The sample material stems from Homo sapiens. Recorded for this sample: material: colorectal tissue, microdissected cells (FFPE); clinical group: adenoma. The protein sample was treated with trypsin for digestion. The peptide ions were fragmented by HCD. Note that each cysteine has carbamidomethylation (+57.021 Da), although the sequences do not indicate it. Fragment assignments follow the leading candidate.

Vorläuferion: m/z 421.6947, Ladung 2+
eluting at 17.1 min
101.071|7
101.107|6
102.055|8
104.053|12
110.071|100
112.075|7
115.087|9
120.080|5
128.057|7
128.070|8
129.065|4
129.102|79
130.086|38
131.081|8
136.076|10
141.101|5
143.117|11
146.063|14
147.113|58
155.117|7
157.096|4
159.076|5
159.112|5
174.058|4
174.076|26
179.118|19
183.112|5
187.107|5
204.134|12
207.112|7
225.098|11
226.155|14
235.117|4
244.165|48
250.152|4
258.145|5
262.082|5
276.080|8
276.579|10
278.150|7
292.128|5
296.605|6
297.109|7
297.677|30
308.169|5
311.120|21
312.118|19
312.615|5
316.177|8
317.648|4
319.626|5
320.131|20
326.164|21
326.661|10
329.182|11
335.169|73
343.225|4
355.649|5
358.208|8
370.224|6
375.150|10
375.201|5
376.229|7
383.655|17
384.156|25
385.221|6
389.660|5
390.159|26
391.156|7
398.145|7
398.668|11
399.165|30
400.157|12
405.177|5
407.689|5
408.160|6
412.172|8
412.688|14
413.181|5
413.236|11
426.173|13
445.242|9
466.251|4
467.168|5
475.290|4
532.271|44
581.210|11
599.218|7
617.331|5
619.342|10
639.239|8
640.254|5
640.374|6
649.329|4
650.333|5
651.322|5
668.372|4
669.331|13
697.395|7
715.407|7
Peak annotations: {"y1 +K": 147.113, "y2 +P": 244.165, "y3 +N": 358.208, "y4 +S": 445.242, "y5 +S": 532.271, "y6 +H": 669.331, "y6++": 335.169, "b1 +[+42.0106]-M": 174.058, "b2 +H": 311.120, "b3 +S": 398.145, "b5 +SN": 599.218, "y1-H2O": 129.102, "y1-NH3": 130.086, "y2-H2O": 226.155, "y6-H2O": 651.322, "y6-H2O++": 326.164, "b4-H2O": 467.168, "b5-H2O": 581.210, "a1": 146.063, "precursor-H2O++": 412.688, "precursor-NH3++": 413.181, "int HS": 225.098, "int HSSN": 426.173, "Imm-K": 101.107, "Imm-M": 104.053, "Imm-H": 110.071}
Hits: {"[+42.0106]-MHSSNPK": 0.99}
Modifications: acetylation on the N-terminus
Monoisotopic mass: 841.3752 Da
Error: -0.5 ppm
Explained intensity: 50%
Stretches of unproven order: none